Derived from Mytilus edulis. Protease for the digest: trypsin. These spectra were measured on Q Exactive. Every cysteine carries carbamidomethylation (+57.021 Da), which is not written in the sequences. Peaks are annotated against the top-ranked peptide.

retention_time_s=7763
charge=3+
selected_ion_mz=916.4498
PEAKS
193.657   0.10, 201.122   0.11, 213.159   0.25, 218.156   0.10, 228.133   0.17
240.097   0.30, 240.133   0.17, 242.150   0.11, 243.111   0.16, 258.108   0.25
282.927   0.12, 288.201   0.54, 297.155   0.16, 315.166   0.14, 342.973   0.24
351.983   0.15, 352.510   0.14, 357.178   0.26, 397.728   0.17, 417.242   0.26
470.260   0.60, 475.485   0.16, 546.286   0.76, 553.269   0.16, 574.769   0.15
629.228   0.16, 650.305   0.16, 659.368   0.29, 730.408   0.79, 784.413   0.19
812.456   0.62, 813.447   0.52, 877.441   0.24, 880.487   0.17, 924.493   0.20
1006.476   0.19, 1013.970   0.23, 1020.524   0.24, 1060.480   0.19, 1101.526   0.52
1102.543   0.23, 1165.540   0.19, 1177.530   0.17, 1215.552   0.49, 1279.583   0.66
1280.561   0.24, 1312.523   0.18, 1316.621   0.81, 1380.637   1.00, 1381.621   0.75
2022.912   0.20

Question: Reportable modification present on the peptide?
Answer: Yes, record oxidation on M17.

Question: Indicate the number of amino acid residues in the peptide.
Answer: Residue count: 23.

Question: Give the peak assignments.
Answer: 288.20 is y2, 417.24 is y3, 546.29 is y4, 659.37 is y5, 730.41 is y6, 877.44 is y7, 1165.54 is y9, 1279.58 is y10, 1380.64 is y11, 213.16 is b2, 470.26 is b4, 784.41 is b7, 813.45 is y7-CH4SO, 1101.53 is y9-CH4SO, 1316.62 is y11-CH4SO, 880.49 is b8-NH3, 297.16 is internal ISN-H2O, 315.17 is internal ISN, 357.18 is internal VEQ

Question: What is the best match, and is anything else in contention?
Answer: LVEQISNLEQNVTNCQM[Oxidation]ALEELR (confidence 0.99)

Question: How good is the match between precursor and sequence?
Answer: Theory gives m/z 916.4495; the error is then +0.4 ppm.

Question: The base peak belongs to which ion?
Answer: The ion at m/z 1380.637 is y11, corresponding to the last 11 residues (TNCQMALEELR), charge 1+.